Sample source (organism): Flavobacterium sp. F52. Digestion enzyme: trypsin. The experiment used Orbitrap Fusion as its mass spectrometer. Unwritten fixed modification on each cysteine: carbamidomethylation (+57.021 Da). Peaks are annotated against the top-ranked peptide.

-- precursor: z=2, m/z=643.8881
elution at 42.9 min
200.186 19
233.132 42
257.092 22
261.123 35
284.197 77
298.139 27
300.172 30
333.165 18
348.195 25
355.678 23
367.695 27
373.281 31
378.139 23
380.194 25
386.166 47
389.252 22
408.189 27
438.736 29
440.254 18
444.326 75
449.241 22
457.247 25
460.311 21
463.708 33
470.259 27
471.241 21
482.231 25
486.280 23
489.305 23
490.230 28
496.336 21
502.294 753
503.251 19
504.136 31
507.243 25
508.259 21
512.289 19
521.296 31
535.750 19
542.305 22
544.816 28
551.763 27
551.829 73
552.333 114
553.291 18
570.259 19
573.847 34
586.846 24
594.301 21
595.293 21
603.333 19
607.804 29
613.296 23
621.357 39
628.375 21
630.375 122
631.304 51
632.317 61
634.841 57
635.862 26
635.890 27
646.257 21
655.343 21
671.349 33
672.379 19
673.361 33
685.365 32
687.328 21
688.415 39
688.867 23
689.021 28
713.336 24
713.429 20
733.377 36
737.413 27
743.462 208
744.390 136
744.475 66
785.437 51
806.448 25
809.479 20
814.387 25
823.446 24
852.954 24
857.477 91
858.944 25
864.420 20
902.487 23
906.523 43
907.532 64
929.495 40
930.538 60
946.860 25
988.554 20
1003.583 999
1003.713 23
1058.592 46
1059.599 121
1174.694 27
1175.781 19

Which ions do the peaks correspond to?
1003.58 y8, 502.29 y8^2, 743.46 y6, 744.39 int. PYIQEL, 630.38 y5, 284.20 b3, 551.83 y9^2, 631.30 int. PYIQE, 906.52 y7, 261.12 int. PY, 373.28 y3

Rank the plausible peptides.
IAVPYIQELLK
Conf.: very high, 99%
Not ruled out: none found

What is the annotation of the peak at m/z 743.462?
mz=743.462; ion=y6; description=the last 6 residues (IQELLK), charge 1+